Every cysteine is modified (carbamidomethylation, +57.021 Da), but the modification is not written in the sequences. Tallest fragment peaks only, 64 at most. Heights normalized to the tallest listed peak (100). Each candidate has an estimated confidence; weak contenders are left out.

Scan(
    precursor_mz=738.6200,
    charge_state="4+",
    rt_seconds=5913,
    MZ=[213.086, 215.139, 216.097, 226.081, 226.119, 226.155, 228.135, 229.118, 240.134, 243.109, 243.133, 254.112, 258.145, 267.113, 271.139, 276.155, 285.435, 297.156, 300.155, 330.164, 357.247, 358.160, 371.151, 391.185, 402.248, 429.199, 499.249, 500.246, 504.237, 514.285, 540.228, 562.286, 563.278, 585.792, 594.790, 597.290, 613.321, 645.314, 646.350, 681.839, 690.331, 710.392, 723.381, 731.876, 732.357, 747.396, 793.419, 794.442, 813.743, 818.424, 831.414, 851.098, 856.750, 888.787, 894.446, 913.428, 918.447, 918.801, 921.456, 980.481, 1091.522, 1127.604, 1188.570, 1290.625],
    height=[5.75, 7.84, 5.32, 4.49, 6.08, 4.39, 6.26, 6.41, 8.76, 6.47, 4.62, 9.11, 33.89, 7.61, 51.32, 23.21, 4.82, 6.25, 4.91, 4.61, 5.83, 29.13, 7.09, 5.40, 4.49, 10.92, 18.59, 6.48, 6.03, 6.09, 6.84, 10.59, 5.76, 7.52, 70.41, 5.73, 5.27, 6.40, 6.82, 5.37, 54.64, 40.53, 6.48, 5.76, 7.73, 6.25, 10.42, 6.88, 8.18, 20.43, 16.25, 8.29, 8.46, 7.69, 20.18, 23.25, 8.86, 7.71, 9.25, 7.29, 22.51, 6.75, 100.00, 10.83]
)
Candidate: AQALEDLAGFKELFQ(deam)TPGTDKPTTDEK
Estimated confidence: about even, 50%
Not ruled out: AQALEDLAGFKELFQTPGTDKPTTDEK via the M+1 peak - about even, 40%; other - less likely, 10%
Observed mass: 2950.451 Da
Identified fragments (top candidate):
| m/z | ion |
|---|---|
| 1188.570 | y11 |
| 594.790 | y11++ |
| 690.331 | y6 |
| 271.139 | b3 |
| 258.145 | y2-H2O |
| 358.160 | int LED |
| 276.155 | y2 |
| 1091.522 | y10 |
| 818.424 | y7 |
| 894.446 | y24+++ |
| 499.249 | int PGTDK |
| 429.199 | int ALED |
| 254.112 | b3-NH3 |
| 856.750 | y23+++ |
| 813.743 | y22+++ |
| 215.139 | int LE-CO |
| 585.792 | y11-H2O++ |
| 229.118 | int DL |
| 645.314 | y12++ |
| 391.185 | y3 |
| 300.155 | int DLA |
| 243.133 | int LE |
| 226.155 | int KP |

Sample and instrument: Organism(s): Homo sapiens. Recorded for this sample: material: cultured cells; fraction: HILIC fraction 14. Peptides were produced with trypsin as the protease. MS/MS fragmentation: HCD.